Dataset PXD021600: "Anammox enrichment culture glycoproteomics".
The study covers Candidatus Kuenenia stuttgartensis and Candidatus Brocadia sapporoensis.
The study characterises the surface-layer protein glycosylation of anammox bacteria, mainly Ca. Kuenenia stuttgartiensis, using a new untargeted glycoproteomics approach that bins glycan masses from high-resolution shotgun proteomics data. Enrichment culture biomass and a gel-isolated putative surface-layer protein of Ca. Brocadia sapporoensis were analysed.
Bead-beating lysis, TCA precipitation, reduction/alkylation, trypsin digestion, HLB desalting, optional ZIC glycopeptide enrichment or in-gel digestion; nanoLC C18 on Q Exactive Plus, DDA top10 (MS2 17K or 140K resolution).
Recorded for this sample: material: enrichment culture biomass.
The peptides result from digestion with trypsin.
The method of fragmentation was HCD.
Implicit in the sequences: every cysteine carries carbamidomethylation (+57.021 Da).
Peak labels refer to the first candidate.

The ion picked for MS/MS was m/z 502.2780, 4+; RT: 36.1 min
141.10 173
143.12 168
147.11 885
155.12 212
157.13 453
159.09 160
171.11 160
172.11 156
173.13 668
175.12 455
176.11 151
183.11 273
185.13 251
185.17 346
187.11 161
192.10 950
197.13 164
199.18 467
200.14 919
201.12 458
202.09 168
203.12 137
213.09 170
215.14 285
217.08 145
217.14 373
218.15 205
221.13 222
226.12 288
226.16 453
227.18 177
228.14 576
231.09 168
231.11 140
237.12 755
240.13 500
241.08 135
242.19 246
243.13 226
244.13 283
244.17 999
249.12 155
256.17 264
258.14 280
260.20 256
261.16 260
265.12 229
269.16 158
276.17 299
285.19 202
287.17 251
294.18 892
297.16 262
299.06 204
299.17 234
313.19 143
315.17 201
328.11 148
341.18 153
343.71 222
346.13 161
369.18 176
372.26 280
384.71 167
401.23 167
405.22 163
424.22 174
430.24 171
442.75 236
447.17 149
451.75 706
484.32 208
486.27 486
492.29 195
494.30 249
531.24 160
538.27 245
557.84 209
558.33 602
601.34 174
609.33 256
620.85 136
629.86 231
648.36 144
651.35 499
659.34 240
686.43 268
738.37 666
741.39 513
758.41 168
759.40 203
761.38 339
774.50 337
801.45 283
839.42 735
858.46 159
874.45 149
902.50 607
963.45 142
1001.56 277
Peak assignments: y1 (147.11), y2 (244.17), y3 (372.26), y5 (558.33), y6 (686.43), y6(2+) (343.71), y7 (801.45), y7(2+) (401.23), y8 (902.50), y8(2+) (451.75), y9 (1001.56), y10(2+) (557.84), y11(2+) (601.34), y12(2+) (629.86), y15(4+) (405.22), b2 (242.19), y2-H2O (226.16), y8-H2O(2+) (442.75), y9-H2O(2+) (492.29), y12-H2O(2+) (620.85), int. GSI-H2O (240.13), int. GSI (258.14), int. KGE-H2O (297.16), int. KGE (315.17)
Possible sequences: {"LKFTEEGSIVTDKGEKPK": "99%"}
Modifications: none
Calculated monoisotopic mass: 2005.0732 Da
Species: Kuenenia stuttgartiensis
Measured neutral mass: 2005.083 Da
Residues whose order the peaks leave open: L1-K2, T4-E6, G14-E15